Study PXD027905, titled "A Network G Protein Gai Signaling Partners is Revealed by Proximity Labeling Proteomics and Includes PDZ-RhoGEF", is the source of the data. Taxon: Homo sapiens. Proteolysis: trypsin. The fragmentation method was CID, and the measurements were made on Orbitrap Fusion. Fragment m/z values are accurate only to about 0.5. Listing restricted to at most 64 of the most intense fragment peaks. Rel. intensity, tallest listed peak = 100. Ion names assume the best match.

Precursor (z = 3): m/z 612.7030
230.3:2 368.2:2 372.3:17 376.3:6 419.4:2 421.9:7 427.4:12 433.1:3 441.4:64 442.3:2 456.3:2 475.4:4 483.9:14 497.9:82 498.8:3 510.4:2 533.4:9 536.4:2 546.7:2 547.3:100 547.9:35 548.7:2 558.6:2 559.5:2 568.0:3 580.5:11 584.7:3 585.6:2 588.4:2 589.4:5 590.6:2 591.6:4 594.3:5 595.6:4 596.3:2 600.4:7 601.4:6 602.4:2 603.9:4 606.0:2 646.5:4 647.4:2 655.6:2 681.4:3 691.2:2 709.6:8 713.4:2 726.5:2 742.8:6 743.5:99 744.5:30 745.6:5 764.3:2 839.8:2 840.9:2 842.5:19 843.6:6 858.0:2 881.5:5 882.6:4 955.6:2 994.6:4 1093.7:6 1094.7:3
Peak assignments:
- 547.3: b7++ or y8++
- 743.5: y5
- 497.9: b6++
- 441.4: b5++
- 842.5: y6
- 372.3: y5++
- 421.9: y6++
- 376.3: y1
- 1093.7: b7
- 843.6: y6 isotope
- 589.4: y3
- 881.5: b5
- 646.5: y4
- 994.6: b6
- 475.4: y2
- 1094.7: b7 isotope
- 681.4: b10++
- 955.6: y7
- 647.4: y4 isotope
Proposed sequence: [+229.1629]-LIC[+57.0215]QHIVPGNVK[+229.1629], very high
Molecular formula: C77[13C]8H144N20[15N]2O20S
Calculated mass: 1835.0857 Da
Intensity explained: 66%
Bonds covered: 7 of 11
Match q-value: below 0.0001
Protein match: Midasin (MDN1, Q9NU22)
Location: 1009-1020
Species: Homo sapiens